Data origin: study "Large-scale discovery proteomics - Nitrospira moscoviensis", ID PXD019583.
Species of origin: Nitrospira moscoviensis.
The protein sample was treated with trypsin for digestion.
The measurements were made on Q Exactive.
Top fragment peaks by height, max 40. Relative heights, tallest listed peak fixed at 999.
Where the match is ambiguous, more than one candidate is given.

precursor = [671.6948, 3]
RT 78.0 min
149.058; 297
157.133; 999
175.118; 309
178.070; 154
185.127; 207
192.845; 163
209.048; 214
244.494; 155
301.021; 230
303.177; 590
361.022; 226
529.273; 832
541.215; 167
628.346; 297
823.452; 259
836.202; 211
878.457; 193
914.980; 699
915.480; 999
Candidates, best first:
* AIGQELFREDLLVPEQR (90%)
Modifications: none; Theoretical neutral mass: 2012.0691 Da; Matched intensity: 68%; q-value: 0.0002; From protein: histidine kinase (NITMOv2_1112, A0A0K2G9B4); Observed mass: 2012.063 Da; Order taken from the database: A1-I2, G3-L12, P14-E15
Peak annotations:
149.058; 297 = unassigned
157.133; 999 = a2
175.118; 309 = y1
178.070; 154 = unassigned
185.127; 207 = b2
192.845; 163 = unassigned
209.048; 214 = unassigned
244.494; 155 = unassigned
301.021; 230 = unassigned
303.177; 590 = y2
361.022; 226 = unassigned
529.273; 832 = y4
541.215; 167 = unassigned
628.346; 297 = y5
823.452; 259 = unassigned
836.202; 211 = unassigned
878.457; 193 = unassigned
914.980; 699 = y15 2+
915.480; 999 = y15 2+ isotope